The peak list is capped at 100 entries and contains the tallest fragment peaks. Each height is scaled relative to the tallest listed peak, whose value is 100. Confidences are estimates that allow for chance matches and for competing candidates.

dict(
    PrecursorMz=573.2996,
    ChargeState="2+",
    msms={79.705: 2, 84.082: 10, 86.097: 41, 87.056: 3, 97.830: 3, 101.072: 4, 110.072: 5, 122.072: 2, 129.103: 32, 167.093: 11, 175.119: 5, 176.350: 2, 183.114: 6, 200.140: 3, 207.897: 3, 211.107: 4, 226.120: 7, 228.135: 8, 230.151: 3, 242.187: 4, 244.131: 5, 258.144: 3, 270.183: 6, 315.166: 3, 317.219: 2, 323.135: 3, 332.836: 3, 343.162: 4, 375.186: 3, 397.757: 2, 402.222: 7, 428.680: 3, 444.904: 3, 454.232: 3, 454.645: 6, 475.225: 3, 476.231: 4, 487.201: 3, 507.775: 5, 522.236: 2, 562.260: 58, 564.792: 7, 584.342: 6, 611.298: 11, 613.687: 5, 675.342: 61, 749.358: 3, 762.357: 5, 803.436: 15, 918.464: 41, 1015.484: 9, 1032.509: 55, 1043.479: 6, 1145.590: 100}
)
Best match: INDKLSQD[+57.0215]R
Confidence: 0.75
Alternative assignments: other (0.25)
Peak annotations: p 1145.590; y5 675.342; y4 562.260; y8 1032.509; y7 918.464; imm. L/I 86.097; y6 803.436; imm. K-NH3 84.082; y8-NH3 1015.484; b2 228.135; y6^2 402.222; p-NH3^2 564.792; b5 584.342; int(DK) 244.131; y1 175.119; b3 343.162; imm. Q 101.072; int(KL) 242.187; b2-NH3 211.107; a2 200.140; imm. N 87.056; b4-NH3 454.232; y3 475.225; a3 315.166

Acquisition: Species sampled: Flavobacterium johnsoniae. Conditions of this sample: strain: CJ1827 (streptomycin-resistant derivative of ATCC 17061); material: cell lysate; medium: Casitone Yeast Extract (CYE); extract: anti-GFP co-immunoprecipitation after DSSO cross-linking. Proteolysis was carried out with trypsin. Data were collected on Q Exactive Plus. The peak lists were processed by MaxQuant, which moves fragments of known charge to their 1+ m/z.